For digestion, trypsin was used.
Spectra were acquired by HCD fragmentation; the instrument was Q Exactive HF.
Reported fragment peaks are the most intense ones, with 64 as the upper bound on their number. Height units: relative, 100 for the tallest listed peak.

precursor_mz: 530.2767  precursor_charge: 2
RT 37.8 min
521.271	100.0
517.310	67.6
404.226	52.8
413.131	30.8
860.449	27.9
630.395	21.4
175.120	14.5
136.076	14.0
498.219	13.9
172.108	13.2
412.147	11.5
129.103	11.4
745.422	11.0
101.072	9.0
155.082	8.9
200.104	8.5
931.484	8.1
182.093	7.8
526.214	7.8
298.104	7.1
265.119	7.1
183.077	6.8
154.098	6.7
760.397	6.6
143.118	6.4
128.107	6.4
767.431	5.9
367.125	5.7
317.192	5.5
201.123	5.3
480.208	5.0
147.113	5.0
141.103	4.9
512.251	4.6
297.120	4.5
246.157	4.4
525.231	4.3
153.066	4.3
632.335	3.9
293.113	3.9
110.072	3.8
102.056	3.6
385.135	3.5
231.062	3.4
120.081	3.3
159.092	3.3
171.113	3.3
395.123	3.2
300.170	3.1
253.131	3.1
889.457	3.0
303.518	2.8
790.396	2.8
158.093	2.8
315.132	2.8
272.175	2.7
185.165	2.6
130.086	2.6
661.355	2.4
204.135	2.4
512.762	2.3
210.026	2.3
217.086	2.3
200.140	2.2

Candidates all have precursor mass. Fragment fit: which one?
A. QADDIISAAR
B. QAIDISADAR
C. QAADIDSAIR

A
Matched b and y ions: 11 for A, 6 for B and 4 for C.

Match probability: 99%
Fragment matches:
ion	m/z
y1	175.120
y2	246.157
y3	317.192
y4	404.226
y5	517.310
y6	630.395
y7	745.422
y8	860.449
y9	931.484
b2	200.104
b3	315.132
y1-NH3	158.093
y3-NH3	300.170
b2-H2O	182.093
b2-NH3	183.077
b3-H2O	297.120
b3-NH3	298.104
b4-H2O	412.147
b4-NH3	413.131
b5-H2O	525.231
b5-NH3	526.214
a1	101.072
a2	172.108
prec-H2O²⁺	521.271
internal-IS	201.123
internal-DD	231.062